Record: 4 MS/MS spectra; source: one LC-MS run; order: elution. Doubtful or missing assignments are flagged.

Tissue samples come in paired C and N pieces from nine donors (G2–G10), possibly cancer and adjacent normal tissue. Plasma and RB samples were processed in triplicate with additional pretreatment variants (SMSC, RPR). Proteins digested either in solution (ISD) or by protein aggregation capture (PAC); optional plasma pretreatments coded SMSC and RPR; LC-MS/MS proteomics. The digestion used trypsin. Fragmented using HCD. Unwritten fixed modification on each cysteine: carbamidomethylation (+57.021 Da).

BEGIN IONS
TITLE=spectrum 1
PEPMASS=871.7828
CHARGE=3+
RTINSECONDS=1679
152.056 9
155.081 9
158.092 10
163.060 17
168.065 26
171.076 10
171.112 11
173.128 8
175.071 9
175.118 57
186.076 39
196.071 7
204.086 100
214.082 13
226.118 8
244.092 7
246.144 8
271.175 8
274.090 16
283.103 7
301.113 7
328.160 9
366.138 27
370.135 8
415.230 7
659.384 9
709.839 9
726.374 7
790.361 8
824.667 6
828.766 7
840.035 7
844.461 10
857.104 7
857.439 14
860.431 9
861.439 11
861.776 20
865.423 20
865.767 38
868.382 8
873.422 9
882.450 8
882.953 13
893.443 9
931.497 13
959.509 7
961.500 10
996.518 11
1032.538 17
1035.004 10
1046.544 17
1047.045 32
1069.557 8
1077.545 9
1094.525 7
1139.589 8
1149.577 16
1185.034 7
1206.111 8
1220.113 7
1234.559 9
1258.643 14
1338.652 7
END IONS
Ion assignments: y1 at 175.118, p-18(3+) at 865.767, y21-17(2+) M+1 at 1047.045, y21-17(2+) at 1046.544, y12 at 1032.538, y14-17 at 1258.643, y11 at 931.497, b3-18 at 214.082, y10 at 844.461, b22(2+) at 1035.004, y1-17 at 158.092, y7 at 659.384, y2-17 at 271.175, y23-17(2+) at 1139.589, y4-17 at 415.230, b11-17 at 1094.525, b26(2+) at 1220.113, b4-18 at 301.113, b13 at 1338.652
Candidate: GSSSSVTSRVYQVSRTSGGAGGLGSLR
Conf.: 90%
Matched intensity: 33%
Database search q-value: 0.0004
Measured neutral mass: 2612.327 Da

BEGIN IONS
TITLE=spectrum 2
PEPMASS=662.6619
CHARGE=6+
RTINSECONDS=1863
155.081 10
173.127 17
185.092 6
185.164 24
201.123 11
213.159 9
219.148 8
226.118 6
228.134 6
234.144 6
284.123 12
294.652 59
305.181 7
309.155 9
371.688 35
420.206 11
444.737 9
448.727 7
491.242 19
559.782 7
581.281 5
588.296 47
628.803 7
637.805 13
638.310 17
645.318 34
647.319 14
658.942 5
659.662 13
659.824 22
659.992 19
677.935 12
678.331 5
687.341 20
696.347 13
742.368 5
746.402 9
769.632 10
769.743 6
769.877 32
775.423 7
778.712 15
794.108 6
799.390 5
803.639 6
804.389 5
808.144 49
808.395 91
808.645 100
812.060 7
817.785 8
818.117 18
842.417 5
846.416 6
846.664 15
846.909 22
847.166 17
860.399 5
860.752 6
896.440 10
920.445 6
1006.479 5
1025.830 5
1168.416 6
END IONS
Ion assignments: y6(2+) at 294.652, y6 at 588.296, y8(2+) at 371.688, y7 at 645.318, b14(2+) at 769.877, a2 at 185.164, p-17(6+) at 659.824, b13-18(2+) at 687.341, y5 at 491.242, p-17(6+) M+1 at 659.992, internal SL-28 at 173.127, b12-18(2+) M+1 at 638.310, y24(3+) at 778.712, b13(2+) at 696.347, b12-18(2+) at 637.805, p-18(6+) at 659.662, internal PAD at 284.123, y4 at 420.206, internal SL at 201.123, y10 at 896.440, internal PG at 155.081, b8(2+) at 444.737, internal PGPG at 309.155, b2 at 213.159, y10(2+) at 448.727, y3 at 305.181, b10(2+) at 559.782, y26(3+) at 860.752, internal PQ at 226.118, b17(2+) at 920.445, y2 at 234.144, y8 at 742.368, b29(3+) at 1025.830, y9 at 799.390, y13(2+) at 581.281
Candidate: LVSNHSLHETSSVFVDSLTKATCAPQHGAPGPGPADASK
Conf.: 90%
Matched intensity: 54%
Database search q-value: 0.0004
Measured neutral mass: 3969.928 Da

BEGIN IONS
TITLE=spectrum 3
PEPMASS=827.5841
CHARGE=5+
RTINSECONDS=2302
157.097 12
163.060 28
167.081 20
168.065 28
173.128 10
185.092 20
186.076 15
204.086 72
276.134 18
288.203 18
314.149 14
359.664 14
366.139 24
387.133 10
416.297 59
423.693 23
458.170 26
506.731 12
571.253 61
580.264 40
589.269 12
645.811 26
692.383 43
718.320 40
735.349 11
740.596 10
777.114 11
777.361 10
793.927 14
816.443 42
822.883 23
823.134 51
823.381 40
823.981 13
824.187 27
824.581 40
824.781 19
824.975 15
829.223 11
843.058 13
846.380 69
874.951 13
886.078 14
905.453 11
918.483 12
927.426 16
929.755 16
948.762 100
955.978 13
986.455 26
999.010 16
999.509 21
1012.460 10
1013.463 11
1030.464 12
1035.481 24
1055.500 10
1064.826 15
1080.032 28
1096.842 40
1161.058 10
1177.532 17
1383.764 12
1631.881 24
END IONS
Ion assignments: y24(3+) at 948.762, b7 at 846.380, b5 at 571.253, y3 at 416.297, b6 at 718.320, y28(3+) at 1096.842, p-18(5+) M+1 at 824.187, b4 at 458.170, y25(3+) at 986.455, y26(3+) at 1035.481, b10 at 1177.532, y23(3+) at 929.755, y22(3+) at 886.078, y21(3+) at 843.058, p-18(5+) at 823.981, b9 at 1030.464, y7 at 905.453, b9-18 M+1 at 1013.463, b3 at 387.133, y17(2+) at 1055.500, b9-18 at 1012.460
Candidate: CPEALFQPSFLGMESCGIHETTFNSIM[Oxidation]KCDVDIRK
Conf.: 80%
Also possible: CPEALFQPSFLGM[Oxidation]ESCGIHETTFNSIMKCDVDIRK (confidence 5%)
The site of the modification is ambiguous.
Measured neutral mass: 4132.884 Da

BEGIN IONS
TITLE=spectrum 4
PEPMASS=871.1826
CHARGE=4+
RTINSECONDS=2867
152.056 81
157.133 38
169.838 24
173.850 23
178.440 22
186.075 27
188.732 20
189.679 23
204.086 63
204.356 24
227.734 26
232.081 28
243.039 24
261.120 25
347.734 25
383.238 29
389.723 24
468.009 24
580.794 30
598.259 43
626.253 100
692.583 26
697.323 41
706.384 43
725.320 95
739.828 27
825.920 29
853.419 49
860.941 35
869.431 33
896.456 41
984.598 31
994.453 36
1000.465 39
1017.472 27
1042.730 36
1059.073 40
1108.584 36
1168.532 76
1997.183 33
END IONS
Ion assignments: y21(3+) at 706.384, y18(2+) at 896.456, y21(2+) at 1059.073, y22(2+) at 1108.584, y17(2+) at 860.941, y11(2+) at 580.794
Candidate: NM[Oxidation]ITGTSQADCAVLIVAAGVGEFEAGISKNGQTR
Conf.: 60%
Also possible: something unlisted (confidence 40%)
Measured neutral mass: 3480.701 Da